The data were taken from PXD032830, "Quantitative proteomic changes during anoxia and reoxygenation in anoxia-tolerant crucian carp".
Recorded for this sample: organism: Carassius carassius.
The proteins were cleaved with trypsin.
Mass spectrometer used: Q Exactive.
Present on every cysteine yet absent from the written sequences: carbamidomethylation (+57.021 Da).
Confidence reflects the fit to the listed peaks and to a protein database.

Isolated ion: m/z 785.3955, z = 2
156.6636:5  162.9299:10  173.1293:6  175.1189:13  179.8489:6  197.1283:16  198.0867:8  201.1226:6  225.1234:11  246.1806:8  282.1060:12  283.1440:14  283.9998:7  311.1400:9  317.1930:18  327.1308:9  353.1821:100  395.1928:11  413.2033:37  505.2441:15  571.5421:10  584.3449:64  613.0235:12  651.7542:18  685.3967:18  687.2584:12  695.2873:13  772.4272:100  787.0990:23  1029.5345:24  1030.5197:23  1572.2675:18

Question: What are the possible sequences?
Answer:
1) (pyro)-QLQSTEQSTPAVAAR (almost certain)

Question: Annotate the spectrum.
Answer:
353.1821: b3
772.4272: y8
584.3449: y6
1029.5345: y10
685.3967: y7
317.1930: y3
197.1283: a2
175.1189: y1
225.1234: b2

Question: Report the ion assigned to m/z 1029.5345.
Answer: m/z 1029.5345 is y10: the last 10 residues (EQSTPAVAAR), charge 1+.

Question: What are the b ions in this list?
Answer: b2 and b3.

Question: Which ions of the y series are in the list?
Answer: y1, y3, y6, y7, y8 and y10.